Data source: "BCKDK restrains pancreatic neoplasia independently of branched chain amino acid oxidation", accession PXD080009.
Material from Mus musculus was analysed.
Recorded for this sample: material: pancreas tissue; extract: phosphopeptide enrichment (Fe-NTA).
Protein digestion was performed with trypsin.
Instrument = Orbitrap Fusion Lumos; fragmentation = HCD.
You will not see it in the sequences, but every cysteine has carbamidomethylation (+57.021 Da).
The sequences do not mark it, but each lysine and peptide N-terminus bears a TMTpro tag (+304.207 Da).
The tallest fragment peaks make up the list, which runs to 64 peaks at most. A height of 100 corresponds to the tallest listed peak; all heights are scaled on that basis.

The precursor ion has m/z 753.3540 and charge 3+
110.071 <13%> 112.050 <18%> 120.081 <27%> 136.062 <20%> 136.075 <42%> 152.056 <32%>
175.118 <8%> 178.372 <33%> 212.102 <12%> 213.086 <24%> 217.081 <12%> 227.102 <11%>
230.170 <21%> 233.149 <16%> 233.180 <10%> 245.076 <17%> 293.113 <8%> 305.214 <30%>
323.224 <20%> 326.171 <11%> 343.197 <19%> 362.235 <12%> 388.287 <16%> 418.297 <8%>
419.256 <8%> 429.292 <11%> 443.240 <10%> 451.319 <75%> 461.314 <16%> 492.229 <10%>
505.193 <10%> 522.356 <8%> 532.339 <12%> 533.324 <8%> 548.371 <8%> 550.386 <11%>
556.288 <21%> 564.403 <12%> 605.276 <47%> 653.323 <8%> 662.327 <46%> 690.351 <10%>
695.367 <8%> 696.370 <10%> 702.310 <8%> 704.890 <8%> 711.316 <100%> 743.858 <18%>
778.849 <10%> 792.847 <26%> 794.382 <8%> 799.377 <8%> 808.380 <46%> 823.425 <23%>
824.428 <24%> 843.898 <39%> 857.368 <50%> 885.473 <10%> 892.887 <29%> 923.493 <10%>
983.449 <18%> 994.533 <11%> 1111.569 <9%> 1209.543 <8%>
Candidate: RPS(ph)EEPEPDYEAIQTL
How sure: 99%
Mods: phosphorylation on S3
Theoretical neutral mass: 2257.0476 Da
Matched intensity: 53%
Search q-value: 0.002
Protein match: Phosphoprotein associated with glycosphingolipid-enriched microdomains 1 (Pag1, Q3U1F9)
Location: 377-392
Organism: Mus musculus
Neutral mass: 2257.040 Da
Cleavage: one end was not made by the enzyme
Residues the ladder does not order: P2-E5, P6-E7, P8-D9, I13-Q14, T15-L16
Peak assignments:
136.075 immonium Y
213.086 PD internal
227.102 EP internal
233.149 y2
293.113 YE internal
305.214 intact tag
343.197 y3-H2O
443.240 b5-H3PO4²⁺
461.314 b1
492.229 b5²⁺
505.193 EPDY internal
556.288 b7-H3PO4²⁺
605.276 b7²⁺
662.327 b9-H3PO4²⁺
702.310 b9-H2O²⁺
711.316 b9²⁺
743.858 b10-H3PO4²⁺
792.847 b10²⁺
808.380 b11-H3PO4²⁺
843.898 b12-H3PO4²⁺
857.368 b11²⁺
885.473 b5-H3PO4
892.887 b12²⁺
983.449 b5
1111.569 b7-H3PO4
1209.543 b7